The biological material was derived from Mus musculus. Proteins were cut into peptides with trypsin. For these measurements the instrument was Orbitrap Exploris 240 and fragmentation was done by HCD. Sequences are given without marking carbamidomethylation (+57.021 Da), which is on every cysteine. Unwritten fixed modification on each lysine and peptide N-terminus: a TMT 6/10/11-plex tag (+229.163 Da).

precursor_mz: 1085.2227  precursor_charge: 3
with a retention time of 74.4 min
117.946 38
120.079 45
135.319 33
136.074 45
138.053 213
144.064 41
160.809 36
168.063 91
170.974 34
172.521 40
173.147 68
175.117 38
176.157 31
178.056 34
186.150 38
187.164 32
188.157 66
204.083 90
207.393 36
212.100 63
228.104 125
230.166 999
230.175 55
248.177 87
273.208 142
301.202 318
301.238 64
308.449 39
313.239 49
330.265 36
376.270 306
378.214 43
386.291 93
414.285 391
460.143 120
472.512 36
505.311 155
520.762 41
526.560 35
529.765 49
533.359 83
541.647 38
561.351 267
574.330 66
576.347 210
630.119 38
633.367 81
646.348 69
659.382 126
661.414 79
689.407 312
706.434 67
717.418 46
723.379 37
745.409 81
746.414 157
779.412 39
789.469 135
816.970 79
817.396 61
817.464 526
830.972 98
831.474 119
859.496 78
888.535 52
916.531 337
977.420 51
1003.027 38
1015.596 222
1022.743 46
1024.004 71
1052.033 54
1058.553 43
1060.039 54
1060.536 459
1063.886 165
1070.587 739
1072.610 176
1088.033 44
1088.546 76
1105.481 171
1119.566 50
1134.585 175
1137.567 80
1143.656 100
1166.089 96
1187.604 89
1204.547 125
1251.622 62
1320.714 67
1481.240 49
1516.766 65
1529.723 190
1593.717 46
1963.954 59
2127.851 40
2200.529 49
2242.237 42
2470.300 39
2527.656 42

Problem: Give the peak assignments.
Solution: [(376.270, "y1"), (505.311, "y2"), (576.347, "y3"), (723.379, "y4"), (1134.585, "y8"), (1593.717, "y12"), (301.202, "b1"), (414.285, "b2"), (561.351, "b3"), (689.407, "b4"), (817.464, "b5"), (916.531, "b6"), (1015.596, "b7"), (1072.610, "b8"), (1143.656, "b9"), (830.972, "b11++"), (1003.027, "b14++"), (1060.536, "b15++"), (1166.089, "b17++"), (659.382, "y4-CH4SO"), (746.414, "y5-CH4SO"), (859.496, "y6-CH4SO"), (1070.587, "y8-CH4SO"), (1529.723, "y12-CH4SO"), (1052.033, "b15-NH3++"), (273.208, "a1"), (386.291, "a2"), (533.359, "a3"), (661.414, "a4"), (789.469, "a5"), (888.535, "a6"), (1063.886, "precursor-CH4SO+++"), (460.143, "int. PCSD"), (646.348, "int. GACK"), (120.079, "Imm-F"), (230.166, "intact tag"), (831.474, "b11++ iso1")]

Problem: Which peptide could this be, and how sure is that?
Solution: ALFQQVVGACKPCSDPNLSM[+15.9949]AEK, probability 99%